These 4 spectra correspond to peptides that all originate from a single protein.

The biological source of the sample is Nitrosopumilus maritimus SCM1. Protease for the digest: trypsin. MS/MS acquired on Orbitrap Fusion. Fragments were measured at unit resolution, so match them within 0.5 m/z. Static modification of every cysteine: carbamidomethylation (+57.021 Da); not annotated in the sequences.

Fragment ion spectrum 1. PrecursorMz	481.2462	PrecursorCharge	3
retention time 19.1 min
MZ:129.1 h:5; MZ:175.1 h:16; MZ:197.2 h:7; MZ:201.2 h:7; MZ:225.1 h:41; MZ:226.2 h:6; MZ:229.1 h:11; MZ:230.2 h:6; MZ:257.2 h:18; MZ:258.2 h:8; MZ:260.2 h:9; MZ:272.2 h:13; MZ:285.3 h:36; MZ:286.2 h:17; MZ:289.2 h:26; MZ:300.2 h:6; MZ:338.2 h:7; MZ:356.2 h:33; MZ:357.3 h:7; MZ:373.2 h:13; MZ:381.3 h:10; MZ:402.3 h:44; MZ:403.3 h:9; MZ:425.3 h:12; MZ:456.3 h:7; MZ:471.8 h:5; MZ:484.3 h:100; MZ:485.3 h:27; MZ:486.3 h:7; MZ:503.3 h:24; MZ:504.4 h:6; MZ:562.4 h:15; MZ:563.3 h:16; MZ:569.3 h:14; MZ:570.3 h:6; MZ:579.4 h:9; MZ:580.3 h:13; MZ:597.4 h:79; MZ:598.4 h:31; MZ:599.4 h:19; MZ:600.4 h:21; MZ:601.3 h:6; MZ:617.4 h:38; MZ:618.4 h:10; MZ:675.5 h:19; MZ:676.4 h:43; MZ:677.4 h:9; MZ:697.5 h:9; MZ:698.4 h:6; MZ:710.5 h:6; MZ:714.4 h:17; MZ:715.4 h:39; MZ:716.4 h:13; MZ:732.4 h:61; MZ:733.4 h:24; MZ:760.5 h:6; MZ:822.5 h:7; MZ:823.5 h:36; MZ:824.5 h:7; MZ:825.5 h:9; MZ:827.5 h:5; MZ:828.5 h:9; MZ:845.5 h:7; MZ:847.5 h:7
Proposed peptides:
1. SHMQILDNTINR, probability 99%
Assignments: b4 (484.3), b5 (597.4), y6 (732.4), y3 (402.3), b2 (225.1), y5 (617.4), b3 (356.2), b5 13C (598.4), y2 (289.2), y4 (503.3), y6 13C (733.4), y5-NH3 or y10-H2O(2+) (600.4), y6-H2O (714.4), y1 (175.1), y2-NH3 (272.2), b5-NH3 (580.3), y5 13C (618.4), b5-H2O (579.4), b7 (825.5), y7-NH3 (828.5), y3 13C (403.3), a4 (456.3), b3-H2O (338.2), y7 (845.5), b3 13C (357.3), a2 (197.2), y4 13C (504.4), b6 (710.5), y7-H2O (827.5)

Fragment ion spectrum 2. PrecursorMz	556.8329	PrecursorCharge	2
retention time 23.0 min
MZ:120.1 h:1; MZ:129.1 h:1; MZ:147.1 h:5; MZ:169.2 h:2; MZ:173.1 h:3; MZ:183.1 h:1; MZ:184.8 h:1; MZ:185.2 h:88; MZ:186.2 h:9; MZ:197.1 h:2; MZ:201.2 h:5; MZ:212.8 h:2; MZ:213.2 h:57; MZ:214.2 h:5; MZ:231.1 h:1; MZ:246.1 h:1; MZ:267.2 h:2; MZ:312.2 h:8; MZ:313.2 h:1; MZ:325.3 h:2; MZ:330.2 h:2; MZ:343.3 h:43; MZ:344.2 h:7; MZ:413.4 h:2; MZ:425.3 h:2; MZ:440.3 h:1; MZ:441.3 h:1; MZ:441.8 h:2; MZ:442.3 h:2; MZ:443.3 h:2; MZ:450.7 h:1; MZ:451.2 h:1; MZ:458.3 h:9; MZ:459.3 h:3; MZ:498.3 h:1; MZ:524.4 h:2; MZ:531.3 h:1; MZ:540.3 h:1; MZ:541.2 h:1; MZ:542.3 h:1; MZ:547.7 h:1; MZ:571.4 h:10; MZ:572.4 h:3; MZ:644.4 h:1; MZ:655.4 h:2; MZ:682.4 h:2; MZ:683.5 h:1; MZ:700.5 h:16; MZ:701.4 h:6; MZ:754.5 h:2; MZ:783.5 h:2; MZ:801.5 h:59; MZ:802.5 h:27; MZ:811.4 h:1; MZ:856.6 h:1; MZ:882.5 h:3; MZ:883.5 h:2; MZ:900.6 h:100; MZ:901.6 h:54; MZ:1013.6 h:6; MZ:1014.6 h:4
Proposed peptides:
1. VIVTEIDPVK, probability 99%
Assignments: y8 (900.6), a2 (185.2), y7 (801.5), b2 (213.2), y8 13C (901.6), y3 (343.3), y7 13C (802.5), y6 (700.5), y5 (571.4), y4 (458.3), b3 (312.2), y9 (1013.6), y6 13C (701.4), y1 (147.1), y9 13C (1014.6), y8-H2O (882.5), y5 13C (572.4), y4 13C (459.3), y8-H2O(2+) (441.8)

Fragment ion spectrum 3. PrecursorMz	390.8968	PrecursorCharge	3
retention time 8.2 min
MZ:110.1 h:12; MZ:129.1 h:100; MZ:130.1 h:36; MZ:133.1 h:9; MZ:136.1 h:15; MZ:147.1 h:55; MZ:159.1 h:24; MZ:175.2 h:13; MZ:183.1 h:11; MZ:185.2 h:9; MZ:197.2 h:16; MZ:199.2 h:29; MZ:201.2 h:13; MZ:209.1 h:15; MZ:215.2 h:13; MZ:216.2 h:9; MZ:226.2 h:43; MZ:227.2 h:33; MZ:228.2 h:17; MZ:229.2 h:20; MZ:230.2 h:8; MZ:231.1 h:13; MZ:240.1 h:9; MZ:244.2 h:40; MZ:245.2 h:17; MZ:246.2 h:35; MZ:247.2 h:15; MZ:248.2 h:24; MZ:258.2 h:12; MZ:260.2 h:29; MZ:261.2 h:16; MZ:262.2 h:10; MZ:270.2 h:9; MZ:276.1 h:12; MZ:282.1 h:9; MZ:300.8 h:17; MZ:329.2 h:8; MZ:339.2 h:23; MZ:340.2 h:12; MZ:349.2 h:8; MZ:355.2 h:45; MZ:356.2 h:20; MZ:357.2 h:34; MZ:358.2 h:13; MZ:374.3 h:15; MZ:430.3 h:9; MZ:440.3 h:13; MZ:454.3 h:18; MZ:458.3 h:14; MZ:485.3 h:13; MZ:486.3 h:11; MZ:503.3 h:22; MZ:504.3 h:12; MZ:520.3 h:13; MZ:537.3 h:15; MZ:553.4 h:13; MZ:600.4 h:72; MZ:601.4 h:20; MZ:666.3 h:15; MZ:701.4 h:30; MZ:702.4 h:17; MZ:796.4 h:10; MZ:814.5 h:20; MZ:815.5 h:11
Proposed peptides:
1. IDKLTPEQVK, probability 99%
Assignments: y1-H2O (129.1), y5 (600.4), y1 (147.1), y2 (246.2), b3 (357.2), y6 (701.4), b3-H2O (339.2), y4 (503.3), b2 (229.2), y5 13C (601.4), y7 (814.5), y6 13C (702.4), y5(2+) (300.8), y3 (374.3), y4-H2O (485.3), a2 (201.2), b5-H2O (553.4), y7 13C (815.5), a3 (329.2)

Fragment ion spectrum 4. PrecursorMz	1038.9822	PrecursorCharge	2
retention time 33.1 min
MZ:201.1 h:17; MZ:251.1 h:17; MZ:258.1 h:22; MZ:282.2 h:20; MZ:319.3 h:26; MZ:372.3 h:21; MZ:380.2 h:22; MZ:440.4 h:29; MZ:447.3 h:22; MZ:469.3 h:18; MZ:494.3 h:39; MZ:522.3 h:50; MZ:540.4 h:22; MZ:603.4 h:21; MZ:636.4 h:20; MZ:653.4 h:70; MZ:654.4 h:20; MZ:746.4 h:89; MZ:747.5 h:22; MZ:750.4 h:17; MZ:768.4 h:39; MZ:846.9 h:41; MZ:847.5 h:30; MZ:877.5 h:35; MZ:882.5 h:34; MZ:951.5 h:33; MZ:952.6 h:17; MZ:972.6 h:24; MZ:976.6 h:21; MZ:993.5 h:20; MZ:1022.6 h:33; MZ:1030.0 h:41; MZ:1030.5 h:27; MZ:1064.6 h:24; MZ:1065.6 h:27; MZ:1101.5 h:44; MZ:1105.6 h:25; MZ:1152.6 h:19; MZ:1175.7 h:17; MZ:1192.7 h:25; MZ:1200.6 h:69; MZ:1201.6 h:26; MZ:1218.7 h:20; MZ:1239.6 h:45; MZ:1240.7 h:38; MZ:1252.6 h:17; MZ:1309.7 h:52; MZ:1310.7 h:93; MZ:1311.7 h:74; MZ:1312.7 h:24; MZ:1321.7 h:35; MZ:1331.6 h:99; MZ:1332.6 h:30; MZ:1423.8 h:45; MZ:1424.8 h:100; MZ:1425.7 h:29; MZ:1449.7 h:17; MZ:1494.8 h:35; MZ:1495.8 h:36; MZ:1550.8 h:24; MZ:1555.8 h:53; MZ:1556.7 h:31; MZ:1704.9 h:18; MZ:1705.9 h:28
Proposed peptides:
1. ALEAHMDGFEVMPMAQATK, probability 99%
Assignments: y13 (1424.8), b12 (1331.6), y7 (746.4), b6 (653.4), b11 (1200.6), y14 (1555.8), y12 (1309.7), b5 (522.3), b10 (1101.5), precursor-H2O(2+) (1030.0), y15(2+) (846.9), b7 (768.4), a5 (494.3), y8 (877.5), y16(2+) (882.5), y14 13C (1556.7), b12 13C (1332.6), y13 13C (1425.7), y3 (319.3), b11 13C (1201.6), y10 (1105.6), b9 (972.6), y4 (447.3), y7 13C (747.5), y9 (976.6), b6 13C (654.4), y11 (1252.6), b7-H2O (750.4)

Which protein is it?
Adenosylhomocysteinase (Nmar_0964, A9A2E9).

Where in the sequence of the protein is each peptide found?
SHMQILDNTINR (23-34), VIVTEIDPVK (232-241), ALEAHMDGFEVMPMAQATK (242-260), IDKLTPEQVK (399-408).

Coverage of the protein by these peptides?
That is 51 of 413 residues, so 12%.